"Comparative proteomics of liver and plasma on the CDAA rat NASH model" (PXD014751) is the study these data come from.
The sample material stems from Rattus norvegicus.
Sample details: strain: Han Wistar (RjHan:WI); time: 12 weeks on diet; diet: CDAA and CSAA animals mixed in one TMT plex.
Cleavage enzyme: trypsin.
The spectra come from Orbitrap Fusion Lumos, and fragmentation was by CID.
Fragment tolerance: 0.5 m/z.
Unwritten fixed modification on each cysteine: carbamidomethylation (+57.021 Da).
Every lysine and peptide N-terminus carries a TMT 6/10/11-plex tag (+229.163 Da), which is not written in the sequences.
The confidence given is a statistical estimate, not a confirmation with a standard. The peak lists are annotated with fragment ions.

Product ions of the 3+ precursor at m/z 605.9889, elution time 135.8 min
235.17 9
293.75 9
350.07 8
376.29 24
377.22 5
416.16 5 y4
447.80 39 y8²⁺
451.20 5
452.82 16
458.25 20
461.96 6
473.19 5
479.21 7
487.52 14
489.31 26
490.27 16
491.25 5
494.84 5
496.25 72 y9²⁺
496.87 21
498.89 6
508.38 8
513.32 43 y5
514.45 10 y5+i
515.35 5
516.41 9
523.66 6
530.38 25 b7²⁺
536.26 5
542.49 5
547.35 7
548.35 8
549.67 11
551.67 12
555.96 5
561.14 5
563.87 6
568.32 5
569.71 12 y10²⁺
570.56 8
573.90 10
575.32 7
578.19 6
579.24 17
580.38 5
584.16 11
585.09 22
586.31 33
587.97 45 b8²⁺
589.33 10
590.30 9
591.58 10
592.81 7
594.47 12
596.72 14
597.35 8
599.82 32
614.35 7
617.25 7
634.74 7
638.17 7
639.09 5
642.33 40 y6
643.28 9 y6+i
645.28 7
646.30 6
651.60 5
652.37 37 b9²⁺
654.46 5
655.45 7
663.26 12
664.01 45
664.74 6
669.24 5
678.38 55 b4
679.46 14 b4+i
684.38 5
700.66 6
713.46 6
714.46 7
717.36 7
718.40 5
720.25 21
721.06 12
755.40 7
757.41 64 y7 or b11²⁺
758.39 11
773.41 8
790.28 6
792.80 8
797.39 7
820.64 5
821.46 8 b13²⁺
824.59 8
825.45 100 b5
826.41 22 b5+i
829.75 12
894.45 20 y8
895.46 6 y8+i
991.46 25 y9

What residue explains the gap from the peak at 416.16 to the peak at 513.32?
The match is proline (P): gap 97.16, residue mass 97.05.

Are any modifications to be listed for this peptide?
No, nothing to report.

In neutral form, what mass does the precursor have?
Take the m/z, subtract 1.00728, multiply what remains by 3, and you get 1814.945 Da.

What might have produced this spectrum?
#1 YSVVFPHDEPLAGR - firm

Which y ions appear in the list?
y4, y5, y6, y8, y9 and y10.

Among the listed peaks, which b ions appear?
b4, b5, b7, b8, b9 and b13.

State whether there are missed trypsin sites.
No, none.

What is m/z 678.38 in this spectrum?
Peak m/z 678.38 -> b4: the first 4 residues (YSVV), charge 1+.